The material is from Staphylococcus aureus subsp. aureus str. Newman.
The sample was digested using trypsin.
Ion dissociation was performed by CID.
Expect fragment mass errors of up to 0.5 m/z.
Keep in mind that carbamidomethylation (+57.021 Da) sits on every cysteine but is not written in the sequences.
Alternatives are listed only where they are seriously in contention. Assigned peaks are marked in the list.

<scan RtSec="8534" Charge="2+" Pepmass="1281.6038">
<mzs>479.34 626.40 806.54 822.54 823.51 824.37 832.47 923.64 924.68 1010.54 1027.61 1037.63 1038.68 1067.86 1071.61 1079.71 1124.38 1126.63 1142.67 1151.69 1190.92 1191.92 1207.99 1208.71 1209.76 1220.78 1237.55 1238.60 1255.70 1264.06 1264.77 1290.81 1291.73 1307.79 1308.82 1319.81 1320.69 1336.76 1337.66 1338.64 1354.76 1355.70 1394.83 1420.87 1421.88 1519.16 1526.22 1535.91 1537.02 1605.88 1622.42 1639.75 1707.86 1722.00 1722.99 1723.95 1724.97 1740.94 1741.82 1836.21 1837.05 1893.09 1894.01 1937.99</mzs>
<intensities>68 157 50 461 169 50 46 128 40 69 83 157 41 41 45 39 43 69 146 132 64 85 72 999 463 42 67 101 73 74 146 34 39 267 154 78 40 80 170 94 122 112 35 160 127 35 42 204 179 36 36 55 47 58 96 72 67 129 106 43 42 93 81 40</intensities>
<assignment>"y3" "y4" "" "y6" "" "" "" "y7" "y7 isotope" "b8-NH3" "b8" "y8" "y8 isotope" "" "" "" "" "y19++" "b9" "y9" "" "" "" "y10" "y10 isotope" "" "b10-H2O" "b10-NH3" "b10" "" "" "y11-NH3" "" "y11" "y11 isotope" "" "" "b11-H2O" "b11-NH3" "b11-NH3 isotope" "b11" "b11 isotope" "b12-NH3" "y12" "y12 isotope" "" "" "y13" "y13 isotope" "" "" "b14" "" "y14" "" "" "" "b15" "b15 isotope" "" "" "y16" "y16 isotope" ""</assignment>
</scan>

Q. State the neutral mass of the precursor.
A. 2561.193 Da, the result of (m/z minus 1.00728) times 2.

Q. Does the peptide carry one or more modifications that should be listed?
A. Yes, it has a heavy SILAC label on R21.

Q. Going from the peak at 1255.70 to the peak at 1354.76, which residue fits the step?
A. The gap equals 99.06 and corresponds to valine (V), which has a residue mass of 99.07.

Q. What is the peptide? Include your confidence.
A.
  FYTEEGNWDLVGNNTPVFFFR[Label:13C(6)15N(4)] (confidence 0.99)

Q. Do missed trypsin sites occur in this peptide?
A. No.